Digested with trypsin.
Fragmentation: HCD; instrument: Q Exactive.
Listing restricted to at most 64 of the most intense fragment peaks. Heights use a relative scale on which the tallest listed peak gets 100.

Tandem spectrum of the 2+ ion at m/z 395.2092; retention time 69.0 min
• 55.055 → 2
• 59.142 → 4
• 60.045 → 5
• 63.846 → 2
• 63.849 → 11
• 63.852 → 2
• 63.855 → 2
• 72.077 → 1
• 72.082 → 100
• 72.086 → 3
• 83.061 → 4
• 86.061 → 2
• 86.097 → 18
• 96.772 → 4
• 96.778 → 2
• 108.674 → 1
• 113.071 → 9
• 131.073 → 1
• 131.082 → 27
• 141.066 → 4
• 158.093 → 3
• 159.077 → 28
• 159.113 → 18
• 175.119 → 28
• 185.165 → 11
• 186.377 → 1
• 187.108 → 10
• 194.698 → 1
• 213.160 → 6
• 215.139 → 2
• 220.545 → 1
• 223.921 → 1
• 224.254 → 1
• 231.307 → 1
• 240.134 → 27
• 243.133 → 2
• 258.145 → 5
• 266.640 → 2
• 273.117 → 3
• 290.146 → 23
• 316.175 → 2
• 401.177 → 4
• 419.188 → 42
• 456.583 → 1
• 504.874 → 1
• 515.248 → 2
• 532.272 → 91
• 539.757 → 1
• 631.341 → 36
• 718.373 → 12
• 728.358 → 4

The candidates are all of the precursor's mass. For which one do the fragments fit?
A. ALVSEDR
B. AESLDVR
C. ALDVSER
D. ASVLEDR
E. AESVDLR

Best fit: D

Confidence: confident
Annotated peaks: 72.082 is imm(V) | 532.272 is y4 | 419.188 is y3 | 631.341 is y5 | 159.077 is b2 | 175.119 is y1 | 131.082 is a2 | 240.134 is b3-H2O | 290.146 is y2 | 86.097 is imm(L/I) | 159.113 is int. SV-CO | 718.373 is y6 | 185.165 is int. VL-CO | 187.108 is int. SV | 213.160 is int. VL | 60.045 is imm(S) | 258.145 is b3 | 401.177 is y3-H2O | 141.066 is b2-H2O | 158.093 is y1-NH3 | 273.117 is y2-NH3 | 266.640 is y4^2 | 316.175 is y5^2 | 515.248 is y4-NH3 | 215.139 is int. LE-CO | 243.133 is int. LE